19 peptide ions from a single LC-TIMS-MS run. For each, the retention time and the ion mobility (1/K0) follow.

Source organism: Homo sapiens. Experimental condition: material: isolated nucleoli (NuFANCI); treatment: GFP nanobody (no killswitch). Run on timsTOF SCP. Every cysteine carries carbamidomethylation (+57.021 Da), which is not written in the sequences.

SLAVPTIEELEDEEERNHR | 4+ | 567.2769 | 40.7 min | 0.800
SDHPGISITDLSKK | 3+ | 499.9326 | 25.4 min | 0.797
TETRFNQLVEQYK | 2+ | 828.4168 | 30.7 min | 1.050
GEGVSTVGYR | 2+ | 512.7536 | 16.2 min | 0.816
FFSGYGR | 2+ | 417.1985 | 21.9 min | 0.758
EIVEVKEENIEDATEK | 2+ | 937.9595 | 26.7 min | 1.151
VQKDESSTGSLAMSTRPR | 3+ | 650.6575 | 15.2 min | 0.948
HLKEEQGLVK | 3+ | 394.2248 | 12.4 min | 0.693
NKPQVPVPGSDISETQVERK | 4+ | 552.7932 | 24.9 min | 0.867
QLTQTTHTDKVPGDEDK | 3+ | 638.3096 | 12.6 min | 0.874
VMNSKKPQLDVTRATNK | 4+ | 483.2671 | 14.5 min | 0.761
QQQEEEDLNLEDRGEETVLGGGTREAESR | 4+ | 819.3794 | 31.4 min | 1.036
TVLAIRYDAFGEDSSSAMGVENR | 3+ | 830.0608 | 40.9 min | 0.953
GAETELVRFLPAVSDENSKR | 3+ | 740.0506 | 41.6 min | 1.000
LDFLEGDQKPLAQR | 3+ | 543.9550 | 33.6 min | 0.822
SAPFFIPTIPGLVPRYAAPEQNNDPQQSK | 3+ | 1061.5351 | 56.9 min | 1.035
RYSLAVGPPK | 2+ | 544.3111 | 22.1 min | 0.899
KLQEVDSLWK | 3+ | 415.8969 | 31.2 min | 0.709
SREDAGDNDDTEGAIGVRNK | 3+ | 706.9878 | 13.3 min | 0.932